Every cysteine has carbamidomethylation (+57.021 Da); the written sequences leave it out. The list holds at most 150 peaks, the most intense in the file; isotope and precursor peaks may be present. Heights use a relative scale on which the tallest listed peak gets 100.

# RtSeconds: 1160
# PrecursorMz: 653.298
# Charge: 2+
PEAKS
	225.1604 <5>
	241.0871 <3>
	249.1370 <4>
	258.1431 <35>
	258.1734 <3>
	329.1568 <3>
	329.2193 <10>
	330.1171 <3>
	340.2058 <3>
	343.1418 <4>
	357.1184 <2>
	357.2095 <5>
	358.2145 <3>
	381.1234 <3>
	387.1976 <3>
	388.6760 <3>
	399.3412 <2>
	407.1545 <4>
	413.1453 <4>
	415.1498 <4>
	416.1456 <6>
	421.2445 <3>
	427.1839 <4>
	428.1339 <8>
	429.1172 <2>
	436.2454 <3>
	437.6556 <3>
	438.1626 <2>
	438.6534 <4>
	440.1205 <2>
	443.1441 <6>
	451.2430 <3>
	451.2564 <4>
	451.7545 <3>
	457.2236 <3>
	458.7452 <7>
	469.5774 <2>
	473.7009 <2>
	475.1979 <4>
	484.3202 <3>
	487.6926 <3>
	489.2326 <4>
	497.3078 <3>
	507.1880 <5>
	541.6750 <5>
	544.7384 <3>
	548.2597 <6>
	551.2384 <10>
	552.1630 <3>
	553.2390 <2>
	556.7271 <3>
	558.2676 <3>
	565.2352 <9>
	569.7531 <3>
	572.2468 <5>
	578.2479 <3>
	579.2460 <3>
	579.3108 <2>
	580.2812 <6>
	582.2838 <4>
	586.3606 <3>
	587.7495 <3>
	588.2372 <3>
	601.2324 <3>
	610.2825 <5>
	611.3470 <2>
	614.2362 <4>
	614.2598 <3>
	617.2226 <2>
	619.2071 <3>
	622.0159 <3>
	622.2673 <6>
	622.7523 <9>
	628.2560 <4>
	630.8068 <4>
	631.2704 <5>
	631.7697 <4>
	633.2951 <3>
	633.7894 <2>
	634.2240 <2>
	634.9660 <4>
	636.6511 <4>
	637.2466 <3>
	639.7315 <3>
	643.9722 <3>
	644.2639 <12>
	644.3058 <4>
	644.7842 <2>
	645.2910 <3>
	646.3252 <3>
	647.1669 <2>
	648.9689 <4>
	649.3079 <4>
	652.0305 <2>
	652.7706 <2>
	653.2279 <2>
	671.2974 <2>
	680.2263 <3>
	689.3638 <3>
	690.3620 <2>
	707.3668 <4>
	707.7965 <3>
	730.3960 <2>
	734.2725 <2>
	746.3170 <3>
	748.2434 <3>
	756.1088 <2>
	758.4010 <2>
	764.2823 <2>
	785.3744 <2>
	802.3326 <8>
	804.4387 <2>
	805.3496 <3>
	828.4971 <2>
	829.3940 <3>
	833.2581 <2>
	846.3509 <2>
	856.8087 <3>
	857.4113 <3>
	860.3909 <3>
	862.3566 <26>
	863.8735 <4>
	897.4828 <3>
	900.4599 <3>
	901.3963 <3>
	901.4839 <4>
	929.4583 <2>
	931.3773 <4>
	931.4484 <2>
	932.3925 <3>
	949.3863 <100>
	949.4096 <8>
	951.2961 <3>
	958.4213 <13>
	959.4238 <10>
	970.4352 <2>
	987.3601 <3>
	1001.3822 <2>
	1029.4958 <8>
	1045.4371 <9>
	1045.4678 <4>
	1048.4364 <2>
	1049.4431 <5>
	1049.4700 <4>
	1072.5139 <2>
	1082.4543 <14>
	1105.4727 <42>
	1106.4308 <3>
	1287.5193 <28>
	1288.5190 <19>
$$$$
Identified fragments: 862.3566 y8, 949.3863 y9, 475.1979 y9^2, 1048.4364 y10, 1105.4727 y11, 553.2390 y11^2, 258.1431 b3, 357.2095 b4, 900.4599 b10, 1029.4958 b11, 931.3773 y9-H2O, 544.7384 y11-NH3^2, 329.2193 a4, 644.3058 parent-H2O^2, 644.7842 parent-NH3^2, 329.1568 int RGD
Leading candidate: SLGVSGARGDEEE
Conf.: highly likely
Mods: none | Explained intensity: 32% | Cleavages seen: 6 of 12 | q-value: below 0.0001 | Protein's organism: Caulobacter vibrioides | Residues whose order the peaks leave open: S1-L2, G6-D10

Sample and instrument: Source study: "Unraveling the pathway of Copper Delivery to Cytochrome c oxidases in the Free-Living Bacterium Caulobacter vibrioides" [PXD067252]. Biological source: Caulobacter vibrioides NA1000. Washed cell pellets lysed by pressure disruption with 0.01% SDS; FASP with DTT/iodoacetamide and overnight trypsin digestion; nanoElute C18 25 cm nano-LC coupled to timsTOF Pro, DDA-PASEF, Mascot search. Sample conditions: strain: NA1000; material: whole cells. The proteins underwent trypsin digestion. The data come from timsTOF Pro.